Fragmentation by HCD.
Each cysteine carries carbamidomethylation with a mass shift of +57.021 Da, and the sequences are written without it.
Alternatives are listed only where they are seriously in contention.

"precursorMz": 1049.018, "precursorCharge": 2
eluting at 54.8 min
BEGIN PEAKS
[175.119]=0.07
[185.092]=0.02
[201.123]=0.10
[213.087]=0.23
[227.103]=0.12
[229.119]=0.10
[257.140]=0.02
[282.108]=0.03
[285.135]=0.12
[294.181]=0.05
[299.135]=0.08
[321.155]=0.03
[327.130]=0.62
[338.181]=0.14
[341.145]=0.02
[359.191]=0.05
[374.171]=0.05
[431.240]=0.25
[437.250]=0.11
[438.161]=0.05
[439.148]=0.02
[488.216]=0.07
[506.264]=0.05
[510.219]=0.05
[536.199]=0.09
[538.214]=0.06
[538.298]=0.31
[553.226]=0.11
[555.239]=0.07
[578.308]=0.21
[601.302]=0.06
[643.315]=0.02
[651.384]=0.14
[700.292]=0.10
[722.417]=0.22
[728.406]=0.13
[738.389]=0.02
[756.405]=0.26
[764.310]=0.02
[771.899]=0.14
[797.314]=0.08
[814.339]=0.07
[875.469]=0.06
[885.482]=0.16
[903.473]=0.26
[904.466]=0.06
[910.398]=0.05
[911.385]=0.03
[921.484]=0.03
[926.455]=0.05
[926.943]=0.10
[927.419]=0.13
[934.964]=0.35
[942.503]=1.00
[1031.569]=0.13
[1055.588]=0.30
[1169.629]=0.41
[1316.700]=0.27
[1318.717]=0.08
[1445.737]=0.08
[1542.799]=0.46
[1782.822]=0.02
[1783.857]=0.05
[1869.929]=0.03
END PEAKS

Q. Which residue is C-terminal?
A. Arginine, symbol R.

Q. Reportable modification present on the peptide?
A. The answer is no.

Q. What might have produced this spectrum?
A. VEPDNPEFNIGYAITVYR
Confidence: 99%

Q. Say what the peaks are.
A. 942.50 -> y8+ | 327.13 -> internal PDN | 1542.80 -> y13+ | 1169.63 -> y10+ | 934.96 -> y16++ | 538.30 -> y4+ | 1055.59 -> y9+ | 1316.70 -> y11+ | 213.09 -> internal PD | 722.42 -> y6+ | 885.48 -> y7+ | 771.90 -> y13++ | 338.18 -> y2+ | 651.38 -> y5+ | 227.10 -> internal EP | 553.23 -> internal PDNPE | 437.25 -> y3+ | 229.12 -> b2+ | 201.12 -> a2+ | 700.29 -> internal PDNPEF | 1445.74 -> y12+ | 488.22 -> internal NPEF | 555.24 -> b5+ | 175.12 -> y1+ | 538.21 -> b5-NH3+ | 910.40 -> b8-H2O+ | 926.46 -> y16-NH3++ | 374.17 -> internal PEF | 321.16 -> y2-NH3+ | 911.39 -> b8-NH3+ | 185.09 -> internal PD-CO | 764.31 -> b7-NH3+ | 341.15 -> internal NPE

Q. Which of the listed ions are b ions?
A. b2 and b5.

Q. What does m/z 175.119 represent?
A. The ion y1+ accounts for m/z 175.119: the last residue (R), charge 1+.

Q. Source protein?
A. Interferon-induced protein with tetratricopeptide repeats 5 (IFIT5, Q13325), residues 169 to 186.